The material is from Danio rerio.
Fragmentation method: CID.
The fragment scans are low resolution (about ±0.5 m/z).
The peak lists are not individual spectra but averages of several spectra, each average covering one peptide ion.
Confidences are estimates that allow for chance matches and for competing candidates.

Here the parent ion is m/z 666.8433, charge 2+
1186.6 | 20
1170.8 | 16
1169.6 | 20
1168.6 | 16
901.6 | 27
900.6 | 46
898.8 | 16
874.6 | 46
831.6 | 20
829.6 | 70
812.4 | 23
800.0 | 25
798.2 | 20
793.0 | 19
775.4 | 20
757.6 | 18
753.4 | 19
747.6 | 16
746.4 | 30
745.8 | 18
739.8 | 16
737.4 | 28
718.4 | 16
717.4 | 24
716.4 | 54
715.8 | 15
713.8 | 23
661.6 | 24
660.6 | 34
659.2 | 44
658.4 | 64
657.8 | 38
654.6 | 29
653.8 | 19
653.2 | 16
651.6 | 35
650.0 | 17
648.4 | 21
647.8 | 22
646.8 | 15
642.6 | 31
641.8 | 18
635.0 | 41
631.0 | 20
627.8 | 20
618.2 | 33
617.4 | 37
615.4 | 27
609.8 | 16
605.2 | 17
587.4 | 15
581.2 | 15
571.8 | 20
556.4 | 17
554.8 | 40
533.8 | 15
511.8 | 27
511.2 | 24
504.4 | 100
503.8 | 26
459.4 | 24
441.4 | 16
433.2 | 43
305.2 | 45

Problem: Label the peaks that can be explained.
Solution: 305.2 y_3 +SAK, 433.2 y_4 +Q, 504.4 y_5 +A, 617.4 y_6 +I, 746.4 y_7 +E, 874.6 y_8 +Q, 554.8 y_10(2+) +SF, 459.4 b_4, 587.4 b_5 +Q, 716.4 b_6 +E, 829.6 b_7 +I, 900.6 b_8 +A, 1186.6 b_11 +QSA, 441.4 b_4-H2O, 812.4 b_7-NH3, 1168.6 b_11-H2O, 1169.6 b_11-NH3, 657.8 precursor-H2O(2+), 717.4 b_6+i, 747.6 y_7+i, 901.6 b_8+i

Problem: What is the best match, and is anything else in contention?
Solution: {"Q[Gln->pyro-Glu]LSFQEIAQSAK": 0.99}

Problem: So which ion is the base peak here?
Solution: Ion: y_5. m/z: 504.4. Corresponds to the last 5 residues (AQSAK), charge 1+.

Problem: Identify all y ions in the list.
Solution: y3, y4, y5, y6, y7, y8 and y10.

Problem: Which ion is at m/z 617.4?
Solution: That peak, m/z 617.4, is y_6: the last 6 residues (IAQSAK), charge 1+.

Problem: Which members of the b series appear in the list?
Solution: b4, b5, b6, b7, b8 and b11.